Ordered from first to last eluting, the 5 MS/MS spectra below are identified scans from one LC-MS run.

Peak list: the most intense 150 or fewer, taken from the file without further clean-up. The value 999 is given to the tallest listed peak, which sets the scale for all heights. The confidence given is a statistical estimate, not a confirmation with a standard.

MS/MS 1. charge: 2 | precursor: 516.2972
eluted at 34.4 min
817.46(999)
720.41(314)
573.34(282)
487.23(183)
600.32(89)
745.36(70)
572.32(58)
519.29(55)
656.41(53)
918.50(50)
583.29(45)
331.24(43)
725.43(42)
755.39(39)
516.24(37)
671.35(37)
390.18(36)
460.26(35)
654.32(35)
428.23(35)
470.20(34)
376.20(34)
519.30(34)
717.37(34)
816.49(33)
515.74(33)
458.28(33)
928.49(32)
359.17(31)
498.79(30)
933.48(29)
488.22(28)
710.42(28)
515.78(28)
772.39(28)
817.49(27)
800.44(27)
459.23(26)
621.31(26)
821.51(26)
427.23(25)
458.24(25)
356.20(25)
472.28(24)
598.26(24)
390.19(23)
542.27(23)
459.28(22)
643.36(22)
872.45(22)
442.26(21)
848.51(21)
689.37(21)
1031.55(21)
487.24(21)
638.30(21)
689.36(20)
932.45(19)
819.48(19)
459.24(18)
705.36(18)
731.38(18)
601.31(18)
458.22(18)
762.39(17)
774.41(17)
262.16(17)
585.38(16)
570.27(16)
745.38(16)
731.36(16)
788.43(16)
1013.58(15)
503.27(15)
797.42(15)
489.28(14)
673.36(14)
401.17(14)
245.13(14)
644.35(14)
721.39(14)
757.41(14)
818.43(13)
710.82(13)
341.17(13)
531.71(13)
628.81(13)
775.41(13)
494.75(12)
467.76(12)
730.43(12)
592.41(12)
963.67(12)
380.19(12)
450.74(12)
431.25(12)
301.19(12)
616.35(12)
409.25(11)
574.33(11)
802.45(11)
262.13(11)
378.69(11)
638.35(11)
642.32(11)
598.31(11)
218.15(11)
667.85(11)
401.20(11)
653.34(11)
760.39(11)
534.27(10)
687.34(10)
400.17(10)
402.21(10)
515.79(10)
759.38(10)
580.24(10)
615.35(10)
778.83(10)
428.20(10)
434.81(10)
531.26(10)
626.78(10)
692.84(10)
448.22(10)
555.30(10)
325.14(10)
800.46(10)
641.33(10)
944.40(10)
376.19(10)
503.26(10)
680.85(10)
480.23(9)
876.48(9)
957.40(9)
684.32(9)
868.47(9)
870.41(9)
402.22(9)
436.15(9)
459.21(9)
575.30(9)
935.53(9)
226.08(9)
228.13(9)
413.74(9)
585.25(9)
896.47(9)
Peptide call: LTPFNQLAK (0.99)
Mass error: -1.2 ppm
Measured neutral mass: 1030.580 Da
Residues whose order the peaks leave open: N5-Q6, A8-K9
Fragment matches: y2 at 218.15, y3 at 331.24, y5 at 573.34, y6 at 720.41, y7 at 817.46, y8 at 918.50, y4-17 at 442.26, y7-17 at 800.44, b5-18 at 555.30, b7-17 at 797.42, b8-17 at 868.47, PF internal at 245.13, PFN internal at 359.17, FNQ internal at 390.18, PFNQ internal at 487.23, FNQL internal at 503.26, PFNQLA internal at 671.35

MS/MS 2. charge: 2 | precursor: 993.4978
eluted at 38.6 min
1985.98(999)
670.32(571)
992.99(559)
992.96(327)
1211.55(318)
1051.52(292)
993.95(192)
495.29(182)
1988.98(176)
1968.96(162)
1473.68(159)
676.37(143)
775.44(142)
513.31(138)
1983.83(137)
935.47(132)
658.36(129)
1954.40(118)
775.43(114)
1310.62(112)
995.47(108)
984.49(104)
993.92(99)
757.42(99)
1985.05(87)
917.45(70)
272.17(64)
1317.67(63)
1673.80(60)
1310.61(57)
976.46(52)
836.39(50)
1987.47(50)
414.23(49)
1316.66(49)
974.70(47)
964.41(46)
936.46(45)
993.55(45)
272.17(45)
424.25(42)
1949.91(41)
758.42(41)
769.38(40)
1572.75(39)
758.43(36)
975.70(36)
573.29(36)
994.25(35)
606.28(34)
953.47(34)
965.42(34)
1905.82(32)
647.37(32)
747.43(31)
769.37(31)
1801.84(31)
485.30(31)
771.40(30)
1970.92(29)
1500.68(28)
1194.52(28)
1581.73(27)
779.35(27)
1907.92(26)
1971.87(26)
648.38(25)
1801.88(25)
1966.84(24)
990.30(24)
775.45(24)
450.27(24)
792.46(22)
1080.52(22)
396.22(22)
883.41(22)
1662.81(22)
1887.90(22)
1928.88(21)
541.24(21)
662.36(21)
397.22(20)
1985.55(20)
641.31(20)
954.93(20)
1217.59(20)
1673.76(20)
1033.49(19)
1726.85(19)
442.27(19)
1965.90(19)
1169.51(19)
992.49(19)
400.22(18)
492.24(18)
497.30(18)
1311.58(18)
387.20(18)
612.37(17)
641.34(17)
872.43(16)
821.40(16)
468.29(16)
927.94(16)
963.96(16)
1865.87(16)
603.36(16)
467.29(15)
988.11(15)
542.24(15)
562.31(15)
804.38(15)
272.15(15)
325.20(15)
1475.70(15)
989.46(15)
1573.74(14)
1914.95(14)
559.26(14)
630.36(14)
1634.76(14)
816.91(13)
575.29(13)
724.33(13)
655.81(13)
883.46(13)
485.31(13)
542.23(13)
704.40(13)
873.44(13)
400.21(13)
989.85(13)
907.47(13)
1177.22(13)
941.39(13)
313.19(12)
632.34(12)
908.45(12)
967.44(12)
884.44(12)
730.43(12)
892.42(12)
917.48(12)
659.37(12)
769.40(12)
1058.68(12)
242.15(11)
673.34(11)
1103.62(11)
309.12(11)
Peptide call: ALGATVYVC(+57.02)PANVPADDPR (0.99)
Mass error: +6.7 ppm
Measured neutral mass: 1984.981 Da
Residues whose order the peaks leave open: P10-N12, P14-D16, P18-R19
Fragment matches: y2 at 272.17, y3 at 387.20, y6 at 670.32, y7 at 769.38, y10 at 1051.52, y11 at 1211.55, y11^2 at 606.28, y12 at 1310.62, y12^2 at 655.81, y13 at 1473.68, y14 at 1572.75, y15 at 1673.80, y17 at 1801.84, y18 at 1914.95, b3 at 242.15, b4 at 313.19, b5 at 414.23, b6 at 513.31, b7 at 676.37, b8 at 775.44, b9 at 935.47, b12 at 1217.59, b13 at 1316.66, y9-18 at 936.46, y10-18 at 1033.49, y11-17 at 1194.52, y17-18^2 at 892.42, b5-18 at 396.22, b6-18 at 495.29, b7-18 at 658.36, b8-18 at 757.42, b9-18 at 917.45, a6 at 485.31, a7 at 648.38, a9 at 907.47, precursor-18^2 at 984.49, precursor at 1985.98, b8-18 iso1 at 758.42, b8-18 iso1 at 758.43, b13 iso1 at 1317.67

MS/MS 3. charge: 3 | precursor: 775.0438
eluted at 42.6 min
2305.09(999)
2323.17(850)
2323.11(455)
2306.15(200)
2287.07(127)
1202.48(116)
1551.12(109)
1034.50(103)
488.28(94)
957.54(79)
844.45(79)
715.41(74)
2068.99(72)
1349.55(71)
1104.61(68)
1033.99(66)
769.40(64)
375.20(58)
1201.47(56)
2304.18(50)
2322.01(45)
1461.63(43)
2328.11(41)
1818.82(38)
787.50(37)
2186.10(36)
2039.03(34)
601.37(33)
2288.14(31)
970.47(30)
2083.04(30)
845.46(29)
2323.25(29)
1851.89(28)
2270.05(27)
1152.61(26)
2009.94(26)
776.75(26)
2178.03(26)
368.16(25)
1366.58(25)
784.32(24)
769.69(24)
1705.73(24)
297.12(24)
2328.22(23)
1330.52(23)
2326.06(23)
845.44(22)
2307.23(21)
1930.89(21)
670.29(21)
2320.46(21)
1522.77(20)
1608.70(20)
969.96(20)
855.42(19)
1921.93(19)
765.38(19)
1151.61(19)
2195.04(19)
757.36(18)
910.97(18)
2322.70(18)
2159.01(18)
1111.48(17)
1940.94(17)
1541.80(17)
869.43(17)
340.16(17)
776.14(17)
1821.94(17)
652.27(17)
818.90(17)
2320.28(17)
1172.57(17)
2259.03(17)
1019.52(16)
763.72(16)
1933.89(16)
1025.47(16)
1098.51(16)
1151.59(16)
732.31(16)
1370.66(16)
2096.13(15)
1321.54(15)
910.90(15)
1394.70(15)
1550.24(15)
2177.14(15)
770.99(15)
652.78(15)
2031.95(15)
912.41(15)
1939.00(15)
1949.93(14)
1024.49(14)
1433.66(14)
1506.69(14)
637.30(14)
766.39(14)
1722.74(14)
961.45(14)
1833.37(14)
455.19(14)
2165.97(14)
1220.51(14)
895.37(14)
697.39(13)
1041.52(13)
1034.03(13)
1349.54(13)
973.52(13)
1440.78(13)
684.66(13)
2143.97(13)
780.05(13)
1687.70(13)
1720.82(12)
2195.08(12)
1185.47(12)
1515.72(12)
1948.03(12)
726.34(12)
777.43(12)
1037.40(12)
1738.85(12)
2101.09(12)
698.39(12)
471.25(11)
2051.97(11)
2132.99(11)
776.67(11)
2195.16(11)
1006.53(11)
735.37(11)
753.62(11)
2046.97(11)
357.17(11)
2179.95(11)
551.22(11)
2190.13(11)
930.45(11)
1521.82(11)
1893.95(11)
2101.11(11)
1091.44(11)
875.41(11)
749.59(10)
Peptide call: QQGASNTDKC(+57.02)EFLENLINNK (0.99)
Mass error: +8.0 ppm
Measured neutral mass: 2322.110 Da
Residues whose order the peaks leave open: D8-E11, N18-K20
Fragment matches: y3 at 375.20, y4 at 488.28, y5 at 601.37, y6 at 715.41, y7 at 844.45, y8 at 957.54, y9 at 1104.61, y13^2 at 818.90, y14^2 at 869.43, y15 at 1851.89, y16^2 at 969.96, y17 at 2009.94, y18^2 at 1033.99, y19 at 2195.04, b12 at 1366.58, b14 at 1608.70, b15 at 1722.74, y4-17 at 471.25, y14-17 at 1720.82, y16-17^2 at 961.45, y18-17^2 at 1025.47, y19-17 at 2178.03, b3-17 at 297.12, b4-17 at 368.16, b5-17 at 455.19, b7-17 at 670.29, b8-18 at 784.32, b9-18 at 912.41, b11-18 at 1201.47, b11-17 at 1202.48, b12-17 at 1349.55, b13-18 at 1461.63, b15-17 at 1705.73, b16-17 at 1818.82, b17-18 at 1930.89, b19-18 at 2159.01, precursor at 2323.11, y7 iso1 at 845.46, y16^2 iso1 at 970.47, y18^2 iso1 at 1034.50

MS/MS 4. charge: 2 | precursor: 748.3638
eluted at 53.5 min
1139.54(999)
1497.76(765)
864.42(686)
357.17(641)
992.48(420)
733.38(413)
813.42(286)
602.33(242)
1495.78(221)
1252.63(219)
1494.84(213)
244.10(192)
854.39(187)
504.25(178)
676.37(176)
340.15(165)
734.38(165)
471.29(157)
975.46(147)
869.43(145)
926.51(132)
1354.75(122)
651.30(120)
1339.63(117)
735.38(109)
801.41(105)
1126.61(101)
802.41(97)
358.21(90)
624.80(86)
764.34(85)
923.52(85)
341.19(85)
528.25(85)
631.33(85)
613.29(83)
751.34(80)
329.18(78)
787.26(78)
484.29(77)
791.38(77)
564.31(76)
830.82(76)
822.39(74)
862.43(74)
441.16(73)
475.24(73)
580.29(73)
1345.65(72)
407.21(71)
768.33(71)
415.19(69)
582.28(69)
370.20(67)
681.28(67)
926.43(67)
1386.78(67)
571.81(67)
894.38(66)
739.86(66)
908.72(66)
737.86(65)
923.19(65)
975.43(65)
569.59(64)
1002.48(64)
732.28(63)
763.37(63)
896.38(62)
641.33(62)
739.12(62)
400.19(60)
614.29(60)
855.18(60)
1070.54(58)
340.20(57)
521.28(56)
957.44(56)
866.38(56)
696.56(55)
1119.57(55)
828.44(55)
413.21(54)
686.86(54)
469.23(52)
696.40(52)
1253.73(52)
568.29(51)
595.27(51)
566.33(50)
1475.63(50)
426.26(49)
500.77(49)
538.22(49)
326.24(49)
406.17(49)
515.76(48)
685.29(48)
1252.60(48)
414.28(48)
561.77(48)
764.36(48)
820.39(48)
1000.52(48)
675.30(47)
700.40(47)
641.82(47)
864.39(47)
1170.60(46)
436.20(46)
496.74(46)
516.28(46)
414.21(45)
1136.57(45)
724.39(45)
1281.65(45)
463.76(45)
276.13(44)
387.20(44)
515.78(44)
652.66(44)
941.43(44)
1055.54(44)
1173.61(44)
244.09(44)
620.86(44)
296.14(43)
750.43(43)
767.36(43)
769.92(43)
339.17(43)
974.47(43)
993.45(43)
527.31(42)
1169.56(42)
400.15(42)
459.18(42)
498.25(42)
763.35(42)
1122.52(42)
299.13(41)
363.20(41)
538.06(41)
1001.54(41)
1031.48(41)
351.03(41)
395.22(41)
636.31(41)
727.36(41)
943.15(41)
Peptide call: NEIFQMMMLNPK (0.99)
Mass error: +6.5 ppm
Measured neutral mass: 1494.713 Da
Residues whose order the peaks leave open: N1-E2, N10-K12
Fragment matches: y3 at 358.21, y4 at 471.29, y5 at 602.33, y6 at 733.38, y7 at 864.42, y8 at 992.48, y8^2 at 496.74, y9 at 1139.54, y10 at 1252.63, b2 at 244.10, b3 at 357.17, b4 at 504.25, b6 at 763.35, b7 at 894.38, y3-18 at 340.20, y3-17 at 341.19, y8-17 at 975.46, y9-17 at 1122.52, y9-17^2 at 561.77, b3-18 at 339.17, b3-17 at 340.15, a3 at 329.18, precursor-17^2 at 739.86, y6 iso1 at 734.38, y6 iso2 at 735.38

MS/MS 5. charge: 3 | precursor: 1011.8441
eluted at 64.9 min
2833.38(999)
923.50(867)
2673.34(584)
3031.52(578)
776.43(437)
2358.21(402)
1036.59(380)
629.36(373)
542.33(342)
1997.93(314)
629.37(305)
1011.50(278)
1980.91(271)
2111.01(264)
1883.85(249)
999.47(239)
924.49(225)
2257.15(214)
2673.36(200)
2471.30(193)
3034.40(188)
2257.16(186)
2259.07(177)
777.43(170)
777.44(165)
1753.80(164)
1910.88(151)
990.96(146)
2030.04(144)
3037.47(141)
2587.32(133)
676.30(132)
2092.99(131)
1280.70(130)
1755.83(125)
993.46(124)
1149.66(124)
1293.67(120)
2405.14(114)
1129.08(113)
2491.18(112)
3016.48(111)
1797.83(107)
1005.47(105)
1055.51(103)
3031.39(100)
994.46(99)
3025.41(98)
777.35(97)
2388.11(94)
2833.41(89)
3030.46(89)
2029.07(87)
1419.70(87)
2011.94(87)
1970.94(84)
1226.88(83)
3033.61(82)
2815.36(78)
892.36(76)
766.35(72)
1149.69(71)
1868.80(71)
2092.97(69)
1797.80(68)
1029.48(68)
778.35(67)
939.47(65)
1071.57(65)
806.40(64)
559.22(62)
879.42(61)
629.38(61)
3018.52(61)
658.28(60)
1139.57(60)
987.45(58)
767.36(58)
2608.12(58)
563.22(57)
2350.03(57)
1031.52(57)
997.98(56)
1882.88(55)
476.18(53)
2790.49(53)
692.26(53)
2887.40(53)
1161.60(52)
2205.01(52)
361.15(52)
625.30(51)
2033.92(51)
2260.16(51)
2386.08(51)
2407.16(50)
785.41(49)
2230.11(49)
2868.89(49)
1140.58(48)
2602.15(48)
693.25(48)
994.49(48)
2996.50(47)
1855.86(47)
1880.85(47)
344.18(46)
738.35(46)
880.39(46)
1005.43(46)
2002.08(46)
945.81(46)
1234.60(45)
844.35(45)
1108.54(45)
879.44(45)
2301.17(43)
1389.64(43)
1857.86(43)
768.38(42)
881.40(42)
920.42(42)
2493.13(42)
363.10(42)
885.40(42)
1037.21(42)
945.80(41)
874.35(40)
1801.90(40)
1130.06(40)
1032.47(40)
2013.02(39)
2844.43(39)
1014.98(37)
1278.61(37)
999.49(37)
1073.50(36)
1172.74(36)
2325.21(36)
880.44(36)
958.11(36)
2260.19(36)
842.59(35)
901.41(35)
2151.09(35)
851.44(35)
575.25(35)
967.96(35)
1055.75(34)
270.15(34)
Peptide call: TVC(+57.02)SDLTDINIKDYDMLIFFSPQGIK (0.99)
Mass error: +7.6 ppm
Measured neutral mass: 3032.510 Da
Residues whose order the peaks leave open: T1-V2, N10-D13, Y14-D15, P22-I25
Fragment matches: y5 at 542.33, y6 at 629.36, y7 at 776.43, y8 at 923.50, y9 at 1036.59, y10 at 1149.66, y11 at 1280.70, y17 at 2029.07, y18^2 at 1071.57, y19 at 2257.16, y19^2 at 1129.08, y20 at 2358.21, y21 at 2471.30, y22^2 at 1293.67, y23 at 2673.34, y24 at 2833.38, b3 at 361.15, b5 at 563.22, b6 at 676.30, b7 at 777.35, b8 at 892.36, b9 at 1005.47, b13^2 at 738.35, b15 at 1753.80, b17 at 1997.93, b17^2 at 999.47, b18 at 2111.01, b20 at 2405.14, b25 at 2887.40, y24-18 at 2815.36, b6-18 at 658.28, b8-18 at 874.35, b9-18 at 987.45, b17-17 at 1980.91, b17-17^2 at 990.96, b18-18 at 2092.99, b20-17 at 2388.11, C(+57.02)SDL internal at 476.18, y7 iso1 at 777.43, b7 iso1 at 778.35

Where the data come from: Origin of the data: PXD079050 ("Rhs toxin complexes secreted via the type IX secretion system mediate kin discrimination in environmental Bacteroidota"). Species sampled: Chryseobacterium nematophagum. The sample: material: culture supernatant (secreted proteins); time: overnight culture; extract: TCA precipitation. The digestion used trypsin. The spectra were recorded on timsTOF HT.